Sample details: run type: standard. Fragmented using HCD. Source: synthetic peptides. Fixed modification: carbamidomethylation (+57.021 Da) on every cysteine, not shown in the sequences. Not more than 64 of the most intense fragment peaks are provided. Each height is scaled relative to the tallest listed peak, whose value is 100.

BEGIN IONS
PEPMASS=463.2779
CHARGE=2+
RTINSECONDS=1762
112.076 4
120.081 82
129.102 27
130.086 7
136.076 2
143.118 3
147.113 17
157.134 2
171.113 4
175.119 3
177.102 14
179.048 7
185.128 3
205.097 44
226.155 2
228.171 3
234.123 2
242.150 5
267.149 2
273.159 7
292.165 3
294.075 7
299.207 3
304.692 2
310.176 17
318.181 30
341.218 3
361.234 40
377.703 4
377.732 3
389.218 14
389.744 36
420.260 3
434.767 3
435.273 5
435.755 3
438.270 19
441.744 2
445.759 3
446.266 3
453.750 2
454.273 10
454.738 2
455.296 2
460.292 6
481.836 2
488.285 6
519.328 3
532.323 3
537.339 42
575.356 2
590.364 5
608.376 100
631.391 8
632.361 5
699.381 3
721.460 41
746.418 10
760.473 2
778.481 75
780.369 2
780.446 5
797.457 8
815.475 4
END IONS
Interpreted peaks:
- 608.376: y5
- 120.081: imm(F)
- 778.481: y7
- 205.097: b2
- 537.339: y4
- 721.460: y6
- 361.234: y6++
- 389.744: y7++
- 318.181: b3
- 129.102: y1-H2O
- 438.270: y3
- 147.113: y1
- 310.176: y2
- 177.102: a2
- 389.218: b4
- 454.273: precursor-H2O++
- 130.086: y1-NH3
- 460.292: a5
- 488.285: b5
- 242.150: internal GLA
- 171.113: internal GL
- 228.171: internal VK
- 519.328: y4-H2O
- 185.128: internal LA
- 341.218: internal GLAV
- 143.118: internal GL-CO
- 420.260: y3-H2O
- 292.165: y2-H2O
- 299.207: internal AVK
- 136.076: imm(Y)
- 157.134: internal LA-CO
- 304.692: y5++
Peptide candidates: {"FGLAVKYK": "99%"}
PTMs: none | Error: -2.2 ppm | Share of listed intensity explained: 84% | Bonds covered: 7 of 7 | Observed mass: 924.541 Da